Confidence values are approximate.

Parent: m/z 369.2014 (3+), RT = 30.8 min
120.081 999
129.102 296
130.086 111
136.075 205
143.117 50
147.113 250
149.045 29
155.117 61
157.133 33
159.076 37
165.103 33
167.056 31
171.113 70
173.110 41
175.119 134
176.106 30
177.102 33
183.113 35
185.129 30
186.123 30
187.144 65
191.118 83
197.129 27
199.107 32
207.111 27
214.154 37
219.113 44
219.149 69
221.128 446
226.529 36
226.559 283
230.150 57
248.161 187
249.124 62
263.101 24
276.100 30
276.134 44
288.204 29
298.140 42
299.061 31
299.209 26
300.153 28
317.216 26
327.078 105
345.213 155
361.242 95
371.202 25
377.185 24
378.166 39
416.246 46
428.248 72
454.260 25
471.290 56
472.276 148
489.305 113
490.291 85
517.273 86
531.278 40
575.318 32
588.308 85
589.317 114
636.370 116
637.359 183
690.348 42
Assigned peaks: 147.113 = y(1), 248.161 = y(2), 345.213 = y(3), 173.110 = y(3)++, 416.246 = y(4), 531.278 = y(5), 186.123 = b(2), 299.209 = b(3), 428.248 = b(4), 575.318 = b(5), 690.348 = b(6), 129.102 = y(1)-H2O, 130.086 = y(1)-NH3, 230.150 = y(2)-H2O, 300.153 = int GIE, 120.081 = imm. F
Assignment: KGIEFDAPTK
Estimated confidence: very high
Also possible: none found
PTMs: none
Formula: C50H80N12O16
Error: +0.8 ppm
Share of listed intensity explained: 40%
Bond coverage: 8 of 9
Source protein: Galactokinase (Ferpe_0844, H9UBR7)
Residues: 56-65
Organism: Fervidobacterium pennivorans
Precursor neutral mass: 1104.582 Da

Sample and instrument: Species of origin: Fervidobacterium pennivorans DSM 9078. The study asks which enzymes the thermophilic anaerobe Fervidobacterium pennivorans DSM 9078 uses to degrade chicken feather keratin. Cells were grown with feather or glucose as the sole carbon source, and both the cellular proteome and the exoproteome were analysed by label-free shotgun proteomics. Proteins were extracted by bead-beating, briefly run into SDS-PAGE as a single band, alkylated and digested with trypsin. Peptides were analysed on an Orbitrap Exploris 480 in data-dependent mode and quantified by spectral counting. Sample details: strain: DSM 9078; genome: CP003260. Digest: trypsin. The instrument was Orbitrap Exploris 480.